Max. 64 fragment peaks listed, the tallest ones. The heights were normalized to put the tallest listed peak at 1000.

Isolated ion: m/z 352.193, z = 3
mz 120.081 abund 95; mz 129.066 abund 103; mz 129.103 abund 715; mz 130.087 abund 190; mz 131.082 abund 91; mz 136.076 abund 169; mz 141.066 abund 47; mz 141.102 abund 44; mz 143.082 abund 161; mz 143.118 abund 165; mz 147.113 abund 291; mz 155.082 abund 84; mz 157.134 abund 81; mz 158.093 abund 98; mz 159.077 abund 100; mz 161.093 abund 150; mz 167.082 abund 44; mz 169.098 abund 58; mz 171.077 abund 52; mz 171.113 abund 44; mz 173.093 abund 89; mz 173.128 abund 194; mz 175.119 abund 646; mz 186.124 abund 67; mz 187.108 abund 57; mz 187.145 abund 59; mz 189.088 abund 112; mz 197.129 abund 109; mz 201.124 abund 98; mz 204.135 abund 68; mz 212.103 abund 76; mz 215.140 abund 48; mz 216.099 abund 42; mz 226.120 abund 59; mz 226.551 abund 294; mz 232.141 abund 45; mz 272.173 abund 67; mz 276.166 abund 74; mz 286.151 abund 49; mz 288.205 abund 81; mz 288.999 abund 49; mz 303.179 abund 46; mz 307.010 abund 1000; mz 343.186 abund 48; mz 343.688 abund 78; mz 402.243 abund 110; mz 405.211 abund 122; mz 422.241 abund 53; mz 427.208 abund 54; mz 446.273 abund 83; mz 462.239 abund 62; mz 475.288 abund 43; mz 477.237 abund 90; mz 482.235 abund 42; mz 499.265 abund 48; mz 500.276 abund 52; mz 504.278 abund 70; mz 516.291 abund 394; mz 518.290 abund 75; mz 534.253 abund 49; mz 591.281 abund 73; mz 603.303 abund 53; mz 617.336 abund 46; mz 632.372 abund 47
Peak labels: 175.119 -> y1; 405.211 -> y3; 504.278 -> y4; 632.372 -> y5; 422.241 -> y7 2+; 212.103 -> b2; 158.093 -> y1-NH3; 286.151 -> y2-H2O
Sequence: PNPNKVTER
Chance of being right: 90%
Other possibilities: none
Modifications: none
Molecular formula: C44H75N15O15
Theoretical neutral mass: 1053.5567 Da
Matched intensity: 15%
Precursor neutral mass: 1053.557 Da

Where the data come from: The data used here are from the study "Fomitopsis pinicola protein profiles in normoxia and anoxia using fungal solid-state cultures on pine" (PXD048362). Sample: Fomitopsis pinicola. Peptides were produced with trypsin as the protease. Tandem mass spectra were obtained on Orbitrap Exploris 480.